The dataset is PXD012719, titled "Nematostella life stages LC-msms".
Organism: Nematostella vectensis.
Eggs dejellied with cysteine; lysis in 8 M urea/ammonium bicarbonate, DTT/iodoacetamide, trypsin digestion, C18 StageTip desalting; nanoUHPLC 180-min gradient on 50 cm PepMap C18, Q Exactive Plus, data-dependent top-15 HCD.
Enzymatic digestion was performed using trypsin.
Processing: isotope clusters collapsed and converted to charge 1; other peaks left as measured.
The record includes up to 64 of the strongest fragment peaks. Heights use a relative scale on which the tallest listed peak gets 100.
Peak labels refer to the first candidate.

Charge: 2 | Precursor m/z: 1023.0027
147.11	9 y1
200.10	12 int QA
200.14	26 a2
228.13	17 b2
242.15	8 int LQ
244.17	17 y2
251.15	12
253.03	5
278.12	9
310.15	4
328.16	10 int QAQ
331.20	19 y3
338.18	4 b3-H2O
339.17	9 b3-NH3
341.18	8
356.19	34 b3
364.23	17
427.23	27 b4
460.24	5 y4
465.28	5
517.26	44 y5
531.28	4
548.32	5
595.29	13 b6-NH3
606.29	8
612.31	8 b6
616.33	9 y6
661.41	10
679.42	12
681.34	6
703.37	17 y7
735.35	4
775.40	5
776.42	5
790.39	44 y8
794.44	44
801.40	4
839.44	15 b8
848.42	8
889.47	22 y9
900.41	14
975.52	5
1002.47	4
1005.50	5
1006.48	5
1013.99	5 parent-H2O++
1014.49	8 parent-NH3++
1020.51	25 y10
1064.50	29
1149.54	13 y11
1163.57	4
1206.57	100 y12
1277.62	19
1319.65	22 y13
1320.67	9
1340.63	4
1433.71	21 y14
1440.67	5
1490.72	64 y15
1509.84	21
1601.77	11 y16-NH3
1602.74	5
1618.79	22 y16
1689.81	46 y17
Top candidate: NLQAQGNLGEMVSSVGESPK [99%]
Modifications: none
Calculated monoisotopic mass: 2043.9895 Da
Mass error: +0.6 ppm
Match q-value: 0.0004
Observed mass: 2043.991 Da
Order taken from the database: N1-L2